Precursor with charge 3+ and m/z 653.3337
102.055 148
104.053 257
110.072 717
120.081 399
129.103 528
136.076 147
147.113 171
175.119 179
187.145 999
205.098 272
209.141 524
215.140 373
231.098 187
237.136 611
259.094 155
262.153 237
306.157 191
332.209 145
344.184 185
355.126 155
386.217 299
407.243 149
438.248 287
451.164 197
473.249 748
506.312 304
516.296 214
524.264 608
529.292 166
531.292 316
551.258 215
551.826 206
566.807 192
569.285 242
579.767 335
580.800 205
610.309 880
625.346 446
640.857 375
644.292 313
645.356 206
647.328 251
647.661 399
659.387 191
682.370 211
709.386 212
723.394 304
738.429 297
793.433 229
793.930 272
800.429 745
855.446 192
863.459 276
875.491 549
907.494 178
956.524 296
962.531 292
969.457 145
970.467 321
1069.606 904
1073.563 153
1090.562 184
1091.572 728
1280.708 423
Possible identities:
1) EENPAHPIYTFKLENR (0.99)
Modifications: none | Chemical formula: C88H132N24O27 | Mass error: +5.0 ppm | Share of listed intensity explained: 25% | Cleavages seen: 7 of 15 | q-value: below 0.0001 | Order not fixed by the main ion series: P4-A5, P7-F11, L13-N15
Peak annotations: 102.055 [a1], 110.072 [imm(H)], 120.081 [imm(F)], 136.076 [imm(Y)], 175.119 [y1], 231.098 [a2], 259.094 [b2], 306.157 [int. PAH], 355.126 [b3-H2O], 516.296 [int. PAHPI], 529.292 [y13+++], 531.292 [y4], 640.857 [y10++], 647.328 [precursor-H2O+++], 647.661 [precursor-NH3+++], 659.387 [y5], 709.386 [y11++], 793.433 [y13++], 793.930 [y13++ iso1], 1280.708 [y10]
Probable co-eluting peptide: FGMDMIHSPNR/2 at m/z 652.80, with 205.098 [b2], 386.217 [y3], 451.164 [b4], 473.249 [y4], 610.309 [y5], 723.394 [y6], 969.457 [y8]

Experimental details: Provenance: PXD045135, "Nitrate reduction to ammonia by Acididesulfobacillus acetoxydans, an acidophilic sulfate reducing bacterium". The sample comes from Acididesulfobacillus acetoxydans. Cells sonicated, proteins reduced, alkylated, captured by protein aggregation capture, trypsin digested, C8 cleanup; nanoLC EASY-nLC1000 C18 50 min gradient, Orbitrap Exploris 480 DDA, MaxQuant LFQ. Sample details: strain: DSM 29876; material: cells; medium: anoxic basal medium with glycerol and yeast extract; time: mid-exponential phase; treatment: nitrate as electron acceptor (20 mM nitrate). The peptides result from digestion with trypsin. Fragmentation: HCD; instrument: Orbitrap Exploris 480.